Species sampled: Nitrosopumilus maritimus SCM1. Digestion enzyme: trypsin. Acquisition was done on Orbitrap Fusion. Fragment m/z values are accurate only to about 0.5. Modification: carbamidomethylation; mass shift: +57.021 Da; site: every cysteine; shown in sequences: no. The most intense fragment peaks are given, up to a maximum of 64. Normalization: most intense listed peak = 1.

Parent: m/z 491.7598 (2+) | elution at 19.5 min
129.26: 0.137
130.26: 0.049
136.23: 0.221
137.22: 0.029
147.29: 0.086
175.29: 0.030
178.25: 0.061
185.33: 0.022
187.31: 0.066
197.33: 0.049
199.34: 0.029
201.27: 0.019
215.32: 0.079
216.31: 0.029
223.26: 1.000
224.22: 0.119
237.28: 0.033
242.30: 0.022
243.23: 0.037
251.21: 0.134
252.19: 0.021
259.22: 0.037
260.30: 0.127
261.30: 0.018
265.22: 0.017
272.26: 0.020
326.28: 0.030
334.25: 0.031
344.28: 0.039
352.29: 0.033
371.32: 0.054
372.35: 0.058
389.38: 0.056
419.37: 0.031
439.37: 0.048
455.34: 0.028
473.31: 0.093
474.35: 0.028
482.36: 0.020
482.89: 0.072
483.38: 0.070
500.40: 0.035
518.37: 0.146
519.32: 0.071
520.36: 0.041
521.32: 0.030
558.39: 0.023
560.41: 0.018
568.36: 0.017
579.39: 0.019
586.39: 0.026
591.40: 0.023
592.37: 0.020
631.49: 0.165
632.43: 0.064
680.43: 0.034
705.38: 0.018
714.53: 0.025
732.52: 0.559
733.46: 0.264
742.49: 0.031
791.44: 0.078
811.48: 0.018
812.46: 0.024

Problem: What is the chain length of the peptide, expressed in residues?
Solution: 8 residues long.

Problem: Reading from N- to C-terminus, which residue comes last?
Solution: K (lysine).

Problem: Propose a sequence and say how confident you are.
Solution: SYTLEELK (99%)

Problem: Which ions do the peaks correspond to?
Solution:
223.26: a2
732.52: y6
733.46: y6 iso1
136.23: immonium Y
631.49: y5
518.37: y4
129.26: y1-18
251.21: b2
260.30: y2
147.29: y1
632.43: y5 iso1
372.35: y3-17
389.38: y3
371.32: y3-18
243.23: y2-17
500.40: y4-18
352.29: b3
334.25: b3-18
714.53: y6-18
242.30: y2-18
705.38: b6-18

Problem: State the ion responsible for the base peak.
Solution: The identity of the m/z 223.26 peak is a2: the first 2 residues (SY), charge 1+, minus CO.

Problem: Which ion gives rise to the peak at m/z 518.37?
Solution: For m/z 518.37, the assignment is y4: the last 4 residues (EELK), charge 1+.